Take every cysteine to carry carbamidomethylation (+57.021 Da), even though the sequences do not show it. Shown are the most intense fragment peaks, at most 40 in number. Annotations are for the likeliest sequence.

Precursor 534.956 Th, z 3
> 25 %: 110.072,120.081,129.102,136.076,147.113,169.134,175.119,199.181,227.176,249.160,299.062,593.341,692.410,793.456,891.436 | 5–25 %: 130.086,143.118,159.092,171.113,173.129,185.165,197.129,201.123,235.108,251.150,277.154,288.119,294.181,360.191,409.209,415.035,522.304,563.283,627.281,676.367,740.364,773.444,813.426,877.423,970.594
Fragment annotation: {"immonium H": 110.072, "immonium F": 120.081, "y(1)-H2O": 129.102, "y(1)-NH3": 130.086, "y(1)": 147.113, "a(2)": 199.181, "b(2)": 227.176, "internal-ATD": 288.119, "y(5)-CH4SO": 563.283, "y(5)": 627.281, "y(6)-CH4SO": 676.367, "y(6)": 740.364, "y(7)-CH4SO": 813.426, "y(7)": 877.423}
Suggested sequence: ILVATDIHLGFM[Oxidation]EK
Assignment confidence: 90%
Mods: oxidation on M12; Molecular formula: C73H119N17O21S; Monoisotopic mass: 1601.8487 Da; Bonds covered: 5 of 13; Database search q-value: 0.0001; Observed mass: 1601.846 Da; Residues whose order the peaks leave open: V3-I7, G10-E13

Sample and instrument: The sample: material: SDS-PAGE gel band of immunoprecipitate; treatment: immunoprecipitation with monoclonal antibody; extract: antibody pull-down, in-gel digest. Protease for the digest: trypsin. Fragmentation | HCD.